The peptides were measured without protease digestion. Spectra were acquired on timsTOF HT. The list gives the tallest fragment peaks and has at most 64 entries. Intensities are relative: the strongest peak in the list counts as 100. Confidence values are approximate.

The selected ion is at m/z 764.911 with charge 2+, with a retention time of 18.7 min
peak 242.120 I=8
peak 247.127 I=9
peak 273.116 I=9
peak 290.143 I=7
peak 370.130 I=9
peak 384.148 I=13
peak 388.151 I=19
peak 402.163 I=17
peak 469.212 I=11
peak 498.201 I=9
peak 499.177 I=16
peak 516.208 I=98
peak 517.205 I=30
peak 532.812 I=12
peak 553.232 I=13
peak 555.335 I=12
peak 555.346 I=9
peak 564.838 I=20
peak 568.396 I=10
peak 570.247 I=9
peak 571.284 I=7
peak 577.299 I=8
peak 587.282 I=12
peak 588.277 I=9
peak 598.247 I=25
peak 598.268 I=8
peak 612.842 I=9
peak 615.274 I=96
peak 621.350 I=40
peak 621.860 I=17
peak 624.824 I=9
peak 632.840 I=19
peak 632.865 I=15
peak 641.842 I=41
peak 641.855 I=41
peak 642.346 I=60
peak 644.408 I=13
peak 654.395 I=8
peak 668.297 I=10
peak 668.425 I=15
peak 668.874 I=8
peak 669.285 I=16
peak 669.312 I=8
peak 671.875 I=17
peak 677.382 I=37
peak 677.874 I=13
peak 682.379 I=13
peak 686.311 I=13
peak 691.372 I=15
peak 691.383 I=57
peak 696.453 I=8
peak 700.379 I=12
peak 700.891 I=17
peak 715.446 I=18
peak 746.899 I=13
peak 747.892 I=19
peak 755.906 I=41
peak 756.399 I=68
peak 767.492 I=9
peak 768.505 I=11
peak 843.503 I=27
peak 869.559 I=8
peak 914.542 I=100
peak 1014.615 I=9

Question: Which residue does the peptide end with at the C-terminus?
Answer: Glutamate, symbol E.

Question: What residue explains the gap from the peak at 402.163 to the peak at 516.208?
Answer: For a gap of 114.045, the match is asparagine (N), with residue mass 114.043.

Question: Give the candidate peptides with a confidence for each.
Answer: [+42.0106]-SGTNNVAQARKLVE [0.99]

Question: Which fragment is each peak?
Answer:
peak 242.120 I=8 n/a
peak 247.127 I=9 y2
peak 273.116 I=9 n/a
peak 290.143 I=7 n/a
peak 370.130 I=9 n/a
peak 384.148 I=13 b4-H2O
peak 388.151 I=19 n/a
peak 402.163 I=17 b4
peak 469.212 I=11 n/a
peak 498.201 I=9 b5-H2O
peak 499.177 I=16 b5-NH3
peak 516.208 I=98 b5
peak 517.205 I=30 n/a
peak 532.812 I=12 n/a
peak 553.232 I=13 n/a
peak 555.335 I=12 n/a
peak 555.346 I=9 n/a
peak 564.838 I=20 n/a
peak 568.396 I=10 n/a
peak 570.247 I=9 n/a
peak 571.284 I=7 n/a
peak 577.299 I=8 n/a
peak 587.282 I=12 a6
peak 588.277 I=9 n/a
peak 598.247 I=25 b6-NH3
peak 598.268 I=8 n/a
peak 612.842 I=9 y11-NH3^2
peak 615.274 I=96 b6
peak 621.350 I=40 y11^2
peak 621.860 I=17 n/a
peak 624.824 I=9 n/a
peak 632.840 I=19 b12-H2O^2
peak 632.865 I=15 n/a
peak 641.842 I=41 b12^2
peak 641.855 I=41 n/a
peak 642.346 I=60 b12^2 M+1
peak 644.408 I=13 y5
peak 654.395 I=8 n/a
peak 668.297 I=10 b7-H2O
peak 668.425 I=15 n/a
peak 668.874 I=8 n/a
peak 669.285 I=16 b7-NH3
peak 669.312 I=8 n/a
peak 671.875 I=17 y12^2
peak 677.382 I=37 n/a
peak 677.874 I=13 n/a
peak 682.379 I=13 b13-H2O^2
peak 686.311 I=13 b7
peak 691.372 I=15 n/a
peak 691.383 I=57 b13^2
peak 696.453 I=8 n/a
peak 700.379 I=12 y13^2
peak 700.891 I=17 n/a
peak 715.446 I=18 y6
peak 746.899 I=13 n/a
peak 747.892 I=19 n/a
peak 755.906 I=41 p-H2O^2
peak 756.399 I=68 p-NH3^2
peak 767.492 I=9 n/a
peak 768.505 I=11 n/a
peak 843.503 I=27 y7
peak 869.559 I=8 n/a
peak 914.542 I=100 y8
peak 1014.615 I=9 n/a

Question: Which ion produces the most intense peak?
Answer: Identity of m/z 914.542: y8 - the last 8 residues (AQARKLVE), charge 1+.